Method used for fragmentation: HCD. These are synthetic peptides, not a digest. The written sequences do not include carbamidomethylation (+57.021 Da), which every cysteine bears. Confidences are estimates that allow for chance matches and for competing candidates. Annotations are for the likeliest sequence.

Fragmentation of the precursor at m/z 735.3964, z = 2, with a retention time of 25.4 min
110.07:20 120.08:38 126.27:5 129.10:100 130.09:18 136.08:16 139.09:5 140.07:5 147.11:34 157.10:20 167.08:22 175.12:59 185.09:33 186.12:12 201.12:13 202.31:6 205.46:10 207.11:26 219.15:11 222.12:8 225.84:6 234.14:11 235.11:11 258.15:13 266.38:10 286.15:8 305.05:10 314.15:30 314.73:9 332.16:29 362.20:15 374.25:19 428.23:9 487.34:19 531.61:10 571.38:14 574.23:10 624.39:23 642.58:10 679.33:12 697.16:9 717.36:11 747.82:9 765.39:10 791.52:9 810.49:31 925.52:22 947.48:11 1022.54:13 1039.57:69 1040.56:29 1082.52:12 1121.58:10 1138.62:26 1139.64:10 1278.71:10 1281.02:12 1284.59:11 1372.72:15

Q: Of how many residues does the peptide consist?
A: Peptide length = 13 residues.

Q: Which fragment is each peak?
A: 110.07 (immonium H), 120.08 (immonium F), 157.10 (a2), 167.08 (b2-H2O), 175.12 (y1), 185.09 (b2), 207.11 (internal-SF-CO), 235.11 (internal-SF), 314.15 (b3-H2O), 332.16 (b3), 374.25 (y3), 487.34 (y4), 624.39 (y5), 810.49 (y7), 925.52 (y8), 1022.54 (y9-NH3), 1039.57 (y9), 1138.62 (y10), 1372.72 (y12)

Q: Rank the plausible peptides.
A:
  PSFVNDSVHLAKR: confident, 99%

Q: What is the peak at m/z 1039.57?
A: m/z 1039.57 is y9: the last 9 residues (NDSVHLAKR), charge 1+.

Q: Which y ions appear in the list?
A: y1, y3, y4, y5, y7, y8, y9, y10 and y12.